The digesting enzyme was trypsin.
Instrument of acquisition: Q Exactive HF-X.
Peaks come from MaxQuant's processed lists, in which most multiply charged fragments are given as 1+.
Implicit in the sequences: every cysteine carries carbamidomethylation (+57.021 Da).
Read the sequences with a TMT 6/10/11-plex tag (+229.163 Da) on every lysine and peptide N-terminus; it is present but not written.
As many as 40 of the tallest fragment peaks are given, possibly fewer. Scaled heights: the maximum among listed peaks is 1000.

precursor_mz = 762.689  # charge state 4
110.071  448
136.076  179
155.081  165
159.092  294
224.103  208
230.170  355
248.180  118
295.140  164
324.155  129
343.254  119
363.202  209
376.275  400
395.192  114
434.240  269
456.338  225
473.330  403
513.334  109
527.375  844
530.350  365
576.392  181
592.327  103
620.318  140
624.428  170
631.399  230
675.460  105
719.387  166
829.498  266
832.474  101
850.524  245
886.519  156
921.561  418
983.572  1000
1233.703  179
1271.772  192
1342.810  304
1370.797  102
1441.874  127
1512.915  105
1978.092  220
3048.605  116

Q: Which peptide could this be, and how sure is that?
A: LLAPPEAPGSAPPPAAWVIPGPTTGPK
Match confidence: high, 99%
Runners-up: none close

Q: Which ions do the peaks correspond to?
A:
mz,ion
376.275,y1
473.330,y2
530.350,y3
631.399,y4
829.498,y6
886.519,y7
983.572,y8
343.254,b1
456.338,b2
527.375,b3
624.428,b4
850.524,b6
921.561,b7
1233.703,b11
155.081,int(PG)
324.155,int(PPE)
363.202,int(APPP)
395.192,int(APPE)
434.240,int(PPPAA)
620.318,int(PPPAAW)
159.092,imm(W)
230.170,whole tag

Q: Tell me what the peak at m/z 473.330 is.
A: m/z 473.330, ion y2, the last 2 residues (PK), charge 1+.

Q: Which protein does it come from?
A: Calmodulin-regulated spectrin-associated protein 3 (CAMSAP3, Q9P1Y5), residues 727 to 753.